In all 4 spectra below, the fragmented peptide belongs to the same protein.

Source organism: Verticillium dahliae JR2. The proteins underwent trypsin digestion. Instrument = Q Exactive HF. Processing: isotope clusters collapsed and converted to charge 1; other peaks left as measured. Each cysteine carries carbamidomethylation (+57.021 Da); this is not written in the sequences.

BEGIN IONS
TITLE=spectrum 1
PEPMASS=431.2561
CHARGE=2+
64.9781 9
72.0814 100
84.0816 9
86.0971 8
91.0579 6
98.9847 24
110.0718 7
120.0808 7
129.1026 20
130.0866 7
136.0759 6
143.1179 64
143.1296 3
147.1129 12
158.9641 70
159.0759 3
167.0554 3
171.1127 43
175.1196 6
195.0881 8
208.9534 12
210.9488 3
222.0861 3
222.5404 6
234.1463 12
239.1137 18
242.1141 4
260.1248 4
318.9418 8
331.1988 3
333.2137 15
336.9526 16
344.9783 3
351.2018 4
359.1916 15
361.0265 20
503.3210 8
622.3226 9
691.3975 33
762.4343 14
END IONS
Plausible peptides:
* VASTAVVSK (confident)
Peak annotations:
72.0814  imm(V)
84.0816  imm(K-NH3)
129.1026  y1-H2O
130.0866  y1-NH3
143.1179  a2
147.1129  y1
159.0759  internal AS
171.1127  b2
234.1463  y2
242.1141  internal AST-H2O
260.1248  internal AST
331.1988  a4
333.2137  y3
359.1916  b4
503.3210  y5
691.3975  y7
762.4343  y8

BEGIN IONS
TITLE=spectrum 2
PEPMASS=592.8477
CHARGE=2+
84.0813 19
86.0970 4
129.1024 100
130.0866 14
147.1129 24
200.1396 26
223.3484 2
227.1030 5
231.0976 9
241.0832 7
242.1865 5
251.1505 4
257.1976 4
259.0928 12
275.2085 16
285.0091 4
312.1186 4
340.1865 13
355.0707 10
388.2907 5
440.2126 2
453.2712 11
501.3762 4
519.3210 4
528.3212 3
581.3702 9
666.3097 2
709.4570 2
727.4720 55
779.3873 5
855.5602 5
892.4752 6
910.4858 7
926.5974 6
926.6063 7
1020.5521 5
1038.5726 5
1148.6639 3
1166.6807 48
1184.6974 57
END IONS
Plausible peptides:
* EEAKPEILKK (confident)
Peak annotations:
84.0813  imm(K-NH3)
86.0970  imm(L/I)
129.1024  y1-H2O
130.0866  y1-NH3
147.1129  y1
231.0976  a2
241.0832  b2-H2O
257.1976  y2-H2O
259.0928  b2
275.2085  y2
312.1186  b3-H2O
340.1865  internal PEI
388.2907  y3
440.2126  b4-H2O
453.2712  internal PEIL
501.3762  y4
519.3210  y9-H2O^2+
528.3212  y9^2+
581.3702  internal PEILK
666.3097  b6-H2O
709.4570  y6-H2O
727.4720  y6
779.3873  b7-H2O
855.5602  y7
892.4752  b8-H2O
910.4858  b8
926.6063  y8
1038.5726  b9
1184.6974  precursor

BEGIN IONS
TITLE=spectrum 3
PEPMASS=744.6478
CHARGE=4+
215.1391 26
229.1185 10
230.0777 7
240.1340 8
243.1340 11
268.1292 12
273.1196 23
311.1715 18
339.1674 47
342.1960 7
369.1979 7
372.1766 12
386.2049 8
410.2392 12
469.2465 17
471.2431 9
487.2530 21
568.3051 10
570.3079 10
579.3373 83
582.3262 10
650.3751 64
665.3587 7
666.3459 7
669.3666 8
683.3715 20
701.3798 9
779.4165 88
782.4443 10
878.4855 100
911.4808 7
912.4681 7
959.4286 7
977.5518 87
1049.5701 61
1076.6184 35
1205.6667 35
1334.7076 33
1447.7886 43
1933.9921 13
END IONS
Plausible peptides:
* TISNALTVELNDGTVLEEVVVEAPLGHR (confident)
Peak annotations:
215.1391  b2
229.1185  internal VE
230.0777  internal ND
243.1340  internal EL
273.1196  internal SNA
369.1979  y3
372.1766  internal LEE
386.2049  internal ISNA
469.2465  b5-H2O
471.2431  internal VLEE
487.2530  b5
579.3373  y5
582.3262  b6-H2O
650.3751  y6
683.3715  b7-H2O
701.3798  b7
779.4165  y7
782.4443  b8-H2O
878.4855  y8
911.4808  b9-H2O
912.4681  b9-NH3
977.5518  y9
1076.6184  y10
1205.6667  y11
1334.7076  y12
1447.7886  y13
1933.9921  y18

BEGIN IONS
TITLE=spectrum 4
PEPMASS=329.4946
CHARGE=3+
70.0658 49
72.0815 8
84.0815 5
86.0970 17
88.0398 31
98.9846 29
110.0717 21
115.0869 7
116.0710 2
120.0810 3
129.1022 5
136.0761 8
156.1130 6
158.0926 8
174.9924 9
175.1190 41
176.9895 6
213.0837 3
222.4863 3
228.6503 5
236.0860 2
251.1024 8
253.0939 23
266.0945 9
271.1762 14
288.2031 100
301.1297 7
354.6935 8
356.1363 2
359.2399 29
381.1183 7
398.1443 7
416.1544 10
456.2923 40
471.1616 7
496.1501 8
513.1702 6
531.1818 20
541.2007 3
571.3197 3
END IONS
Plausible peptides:
* DYHDPALR (confident)
Peak annotations:
70.0658  imm(P)
86.0970  imm(L/I)
88.0398  a1
110.0717  imm(H)
136.0761  imm(Y)
158.0926  y1-NH3
175.1190  y1
228.6503  y4^2+
251.1024  a2
253.0939  internal HD
266.0945  b4^2+
271.1762  y2-NH3
288.2031  y2
301.1297  internal YH
354.6935  y6^2+
359.2399  y3
398.1443  b3-H2O
416.1544  b3
456.2923  y4
513.1702  b4-H2O
531.1818  b4
571.3197  y5

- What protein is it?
  2-methylcitrate dehydratase (BJF96_g2547, A0A444RX95).

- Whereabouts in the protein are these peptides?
  VASTAVVSK (247-255), DYHDPALR (467-474), TISNALTVELNDGTVLEEVVVEAPLGHR (475-502), EEAKPEILKK (506-515).

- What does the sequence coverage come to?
  Sequence coverage is 10% (55 of 562 residues).